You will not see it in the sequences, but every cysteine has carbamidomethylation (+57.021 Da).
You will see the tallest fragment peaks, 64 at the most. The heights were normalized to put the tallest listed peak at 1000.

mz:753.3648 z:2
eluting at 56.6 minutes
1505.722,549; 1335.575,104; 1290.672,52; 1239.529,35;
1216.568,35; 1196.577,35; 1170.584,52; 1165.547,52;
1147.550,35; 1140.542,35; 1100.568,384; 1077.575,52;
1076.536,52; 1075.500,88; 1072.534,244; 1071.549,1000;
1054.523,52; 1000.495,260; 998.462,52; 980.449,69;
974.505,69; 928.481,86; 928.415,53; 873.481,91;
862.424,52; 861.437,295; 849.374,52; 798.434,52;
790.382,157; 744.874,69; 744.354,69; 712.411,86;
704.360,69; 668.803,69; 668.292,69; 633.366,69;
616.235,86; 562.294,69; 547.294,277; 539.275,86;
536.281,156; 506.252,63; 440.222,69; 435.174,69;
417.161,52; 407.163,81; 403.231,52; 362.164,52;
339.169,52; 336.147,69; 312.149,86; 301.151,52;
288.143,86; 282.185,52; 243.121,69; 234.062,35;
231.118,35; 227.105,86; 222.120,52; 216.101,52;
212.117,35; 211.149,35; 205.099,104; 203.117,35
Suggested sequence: FGMVAPDVQIEDGK
How sure: 90%
Chemical formula: C66H104N16O22S
Error: -5.4 ppm
Matched intensity: 32%
Annotation: 205.099 (b2) | 288.143 (int GMV) | 301.151 (y3-H2O) | 336.147 (b3) | 440.222 (int PDVQ) | 506.252 (b5) | 536.281 (y10++) | 744.354 (p-H2O++) | 744.874 (p-NH3++) | 928.415 (b9-NH3) | 1000.495 (y9) | 1054.523 (y10-NH3) | 1071.549 (y10) | 1170.584 (y11)

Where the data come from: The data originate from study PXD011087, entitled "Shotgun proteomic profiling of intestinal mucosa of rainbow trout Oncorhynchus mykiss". Organism: Oncorhynchus mykiss. The sample: material: posterior intestinal mucosa; treatment: mock exposure (sterile tryptic soya broth); time: 3 days post exposure; extract: FASP tryptic digest. Protease used: trypsin. Instrument used: TripleTOF 5600.